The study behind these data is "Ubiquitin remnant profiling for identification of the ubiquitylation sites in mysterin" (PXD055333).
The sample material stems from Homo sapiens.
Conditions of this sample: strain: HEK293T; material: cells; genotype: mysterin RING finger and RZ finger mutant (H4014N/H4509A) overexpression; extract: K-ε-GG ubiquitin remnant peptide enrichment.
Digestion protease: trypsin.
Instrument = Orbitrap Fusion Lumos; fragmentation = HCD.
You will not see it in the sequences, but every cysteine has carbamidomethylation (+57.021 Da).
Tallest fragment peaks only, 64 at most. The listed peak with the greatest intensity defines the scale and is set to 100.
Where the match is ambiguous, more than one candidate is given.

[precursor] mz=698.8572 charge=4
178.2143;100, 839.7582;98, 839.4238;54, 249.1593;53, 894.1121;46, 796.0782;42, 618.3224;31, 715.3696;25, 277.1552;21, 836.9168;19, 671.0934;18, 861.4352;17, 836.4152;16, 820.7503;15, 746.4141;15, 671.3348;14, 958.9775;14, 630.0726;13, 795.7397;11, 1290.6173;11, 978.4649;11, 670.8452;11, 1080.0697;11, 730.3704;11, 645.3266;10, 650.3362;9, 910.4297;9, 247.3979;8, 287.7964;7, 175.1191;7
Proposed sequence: LYMK(gg)ARPFPDGLAEDIDKGEVSAR (90%)
PTMs: a diglycine remnant of ubiquitin on K4
Chemical formula: C122H194N34O39S
Precursor mass error: +1.2 ppm
Share of listed intensity explained: 53%
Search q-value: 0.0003
Protein: Elongation factor 2 (EEF2, P13639)
Location: 602-625
Residues the ladder does not order: L1-Y2, A5-F8, P9-D10, G11-L12, A13-I16, G19-V21, S22-A23
Peak annotations: y1+ at 175.12; a2+ at 249.16; b2+ at 277.16; y6+ at 618.32; y12++ at 645.33; b4+ at 650.34; y14++ at 730.37; y7+ at 746.41; y21+++ at 795.74; b21+++ at 820.75; y16++ at 836.42; y16++ isotope at 836.92; y22+++ at 839.42; y22+++ isotope at 839.76; y8+ at 861.44